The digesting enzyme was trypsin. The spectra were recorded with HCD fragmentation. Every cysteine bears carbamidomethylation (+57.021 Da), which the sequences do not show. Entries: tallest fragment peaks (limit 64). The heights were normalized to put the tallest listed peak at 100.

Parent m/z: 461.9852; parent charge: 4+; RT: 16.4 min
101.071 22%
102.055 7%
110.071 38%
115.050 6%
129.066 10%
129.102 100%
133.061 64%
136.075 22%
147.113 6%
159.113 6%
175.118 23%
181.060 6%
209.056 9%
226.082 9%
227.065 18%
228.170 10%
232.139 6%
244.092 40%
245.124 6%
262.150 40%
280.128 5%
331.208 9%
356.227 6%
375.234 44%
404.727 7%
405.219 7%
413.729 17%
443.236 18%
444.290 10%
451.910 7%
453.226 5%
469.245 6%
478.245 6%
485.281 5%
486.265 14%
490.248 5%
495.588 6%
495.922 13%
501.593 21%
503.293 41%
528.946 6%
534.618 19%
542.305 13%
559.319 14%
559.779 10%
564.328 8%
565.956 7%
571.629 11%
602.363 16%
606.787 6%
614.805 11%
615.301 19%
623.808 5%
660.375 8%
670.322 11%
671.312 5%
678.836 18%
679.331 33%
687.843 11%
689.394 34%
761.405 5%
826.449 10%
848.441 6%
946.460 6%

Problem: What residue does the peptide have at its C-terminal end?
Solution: Arginine, R.

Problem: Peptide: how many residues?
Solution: Number of residues: 15.

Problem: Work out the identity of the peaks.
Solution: y1 +R at 175.118, y2 +S at 262.150, y3 +I at 375.234, y4 +Q at 503.293, y5 +V at 602.363, y6 +S at 689.394, y7 +H at 826.449, y7^2+ at 413.729, y8^2+ +E at 478.245, y9^2+ +Y at 559.779, y10^2+ +Q at 623.808, y11^2+ +Q at 687.843, y12^3+ +K at 501.593, y13^3+ +V at 534.618, b2 +DQ at 244.092, y2-NH3 at 245.124, y4-H2O at 485.281, y4-NH3 at 486.265, y7-H2O^2+ at 404.727, y7-NH3^2+ at 405.219, y8-H2O^2+ at 469.245, y10-H2O^2+ at 614.805, y10-NH3^2+ at 615.301, y11-H2O^2+ at 678.836, y11-NH3^2+ at 679.331, b2-H2O at 226.082, b2-NH3 at 227.065, int. VK at 228.170, int. QVK at 356.227, imm Q at 101.071, imm E at 102.055, imm H at 110.071, imm Y at 136.075

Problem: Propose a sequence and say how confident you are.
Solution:
1) DQVKQQYEHSVQISR	0.99

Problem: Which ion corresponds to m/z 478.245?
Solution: m/z 478.245 is labelled y8^2+, which refers to the last 8 residues (EHSVQISR), charge 2+.

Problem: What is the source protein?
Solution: SEC14-like protein 2 (SEC14L2, O76054), residues 272 to 286.